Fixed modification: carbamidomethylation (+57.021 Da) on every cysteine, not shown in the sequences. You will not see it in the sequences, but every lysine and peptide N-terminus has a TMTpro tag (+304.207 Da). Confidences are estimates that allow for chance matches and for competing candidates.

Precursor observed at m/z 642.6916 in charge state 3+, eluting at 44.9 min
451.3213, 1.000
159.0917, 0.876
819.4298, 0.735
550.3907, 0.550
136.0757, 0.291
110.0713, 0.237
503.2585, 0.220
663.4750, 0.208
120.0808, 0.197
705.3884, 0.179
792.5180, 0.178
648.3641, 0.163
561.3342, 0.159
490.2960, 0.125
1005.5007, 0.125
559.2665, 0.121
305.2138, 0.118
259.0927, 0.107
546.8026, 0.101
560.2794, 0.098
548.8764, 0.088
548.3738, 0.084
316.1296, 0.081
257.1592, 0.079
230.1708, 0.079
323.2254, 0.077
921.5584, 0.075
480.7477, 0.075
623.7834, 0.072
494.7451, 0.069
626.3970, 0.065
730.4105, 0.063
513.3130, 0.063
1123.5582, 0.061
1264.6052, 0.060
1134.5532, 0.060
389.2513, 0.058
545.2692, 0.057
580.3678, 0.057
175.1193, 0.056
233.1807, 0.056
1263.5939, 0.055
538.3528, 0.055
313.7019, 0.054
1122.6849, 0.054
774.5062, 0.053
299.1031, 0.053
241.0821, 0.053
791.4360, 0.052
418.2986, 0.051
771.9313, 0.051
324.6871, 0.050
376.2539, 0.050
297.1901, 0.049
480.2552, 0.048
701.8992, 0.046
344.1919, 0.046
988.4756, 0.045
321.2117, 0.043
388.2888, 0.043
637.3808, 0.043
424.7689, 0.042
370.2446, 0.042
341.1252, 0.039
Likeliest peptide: ANASGNWEELVK, probability 0.99
Mods: only the fixed ones; Formula: C73[13C]14H138N18[15N]4O26; Theoretical neutral mass: 1925.0504 Da; Precursor mass error: +1.3 ppm; Intensity explained: 61%; Observed mass: 1925.053 Da; Peptide ends: one end was not made by the enzyme
Fragment assignments: immonium W (159.0917); EE-H2O internal (241.0821); EE internal (259.0927); whole tag (305.2138); WE internal (316.1296); b1 (376.2539); y1 (451.3213); b2 (490.2960); y2 (550.3907); b3 (561.3342); b4 (648.3641); y3 (663.4750); b5 (705.3884); y4-H2O (774.5062); a6 (791.4360); y4 (792.5180); b6 (819.4298); y5 (921.5584); b7-NH3 (988.4756); b7 (1005.5007); b8 (1134.5532); b9 (1263.5939); b9+i (1264.6052)

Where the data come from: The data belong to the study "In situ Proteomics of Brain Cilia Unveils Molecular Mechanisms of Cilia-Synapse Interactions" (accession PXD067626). Species sampled: Mus musculus. Digestion of the proteins employed trypsin. The data were collected using HCD fragmentation.